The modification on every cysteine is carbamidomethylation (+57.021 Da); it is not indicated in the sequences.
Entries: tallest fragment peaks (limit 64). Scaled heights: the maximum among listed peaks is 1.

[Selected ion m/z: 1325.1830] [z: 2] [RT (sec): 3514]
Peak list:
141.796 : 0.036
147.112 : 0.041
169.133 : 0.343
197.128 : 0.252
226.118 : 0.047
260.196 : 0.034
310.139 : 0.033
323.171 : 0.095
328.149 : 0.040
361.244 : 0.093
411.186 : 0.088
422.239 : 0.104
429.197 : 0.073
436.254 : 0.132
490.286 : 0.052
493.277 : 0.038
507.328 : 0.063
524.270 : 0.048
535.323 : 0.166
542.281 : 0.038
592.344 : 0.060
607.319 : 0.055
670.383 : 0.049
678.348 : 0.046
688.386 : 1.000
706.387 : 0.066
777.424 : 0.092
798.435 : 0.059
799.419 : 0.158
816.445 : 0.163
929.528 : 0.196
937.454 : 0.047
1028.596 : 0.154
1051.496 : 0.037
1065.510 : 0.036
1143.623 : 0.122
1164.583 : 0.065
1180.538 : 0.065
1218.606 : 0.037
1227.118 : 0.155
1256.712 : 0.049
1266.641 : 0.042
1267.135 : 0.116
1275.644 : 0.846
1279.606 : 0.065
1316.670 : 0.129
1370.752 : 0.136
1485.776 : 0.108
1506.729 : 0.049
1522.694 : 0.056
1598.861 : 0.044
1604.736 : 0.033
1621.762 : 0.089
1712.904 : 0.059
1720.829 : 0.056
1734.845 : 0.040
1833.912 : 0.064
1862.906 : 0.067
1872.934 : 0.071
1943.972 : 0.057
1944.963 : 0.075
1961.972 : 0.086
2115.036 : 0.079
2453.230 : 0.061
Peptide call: VPPQLGNACNLDNLDVLQPTETIK
Reliability: 0.50
Other possibilities: VPPQIGNACNLDNLDVLQPTETIK - 0.50
The I/L forms fit the peaks equally well.
Precursor neutral mass: 2648.351 Da
Ions assigned (first sequence): 147.112 [y1], 169.133 [a2], 197.128 [b2], 226.118 [internal PQ], 260.196 [y2], 310.139 [internal PTE-H2O], 323.171 [internal PPQ], 328.149 [internal PTE], 361.244 [y3], 422.239 [b4], 429.197 [internal PTET], 436.254 [internal PPQL], 490.286 [y4], 493.277 [internal PPQLG], 507.328 [a5], 535.323 [b5], 542.281 [internal PTETI], 592.344 [b6], 607.319 [internal PPQLGN], 688.386 [y6], 706.387 [b7], 777.424 [b8], 798.435 [y7-H2O], 799.419 [y7-NH3], 816.445 [y7], 929.528 [y8], 937.454 [b9], 1028.596 [y9], 1051.496 [b10], 1143.623 [y10], 1164.583 [b11], 1218.606 [y22-NH3²⁺], 1227.118 [y22²⁺], 1256.712 [y11], 1266.641 [y23-H2O²⁺], 1267.135 [y23-NH3²⁺], 1275.644 [y23²⁺], 1279.606 [b12], 1316.670 [precursor-NH3²⁺], 1370.752 [y12], 1485.776 [y13], 1506.729 [b14], 1598.861 [y14], 1604.736 [b15-NH3], 1621.762 [b15], 1712.904 [y15], 1720.829 [b16], 1833.912 [b17], 1872.934 [y16], 1943.972 [y17], 1944.963 [y17 M+1], 1961.972 [b18], 2115.036 [y19], 2453.230 [y22]

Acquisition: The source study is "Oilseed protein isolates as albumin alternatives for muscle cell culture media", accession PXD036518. Conditions of this sample: organism: Brassica napus; material: rapeseed protein isolate; extract: alkaline extraction, acid precipitation, soluble at pH 7.2, ultrafiltration 3 kDa. The proteins underwent trypsin digestion. Peptides were fragmented with HCD and the spectra were recorded on Orbitrap Exploris 480.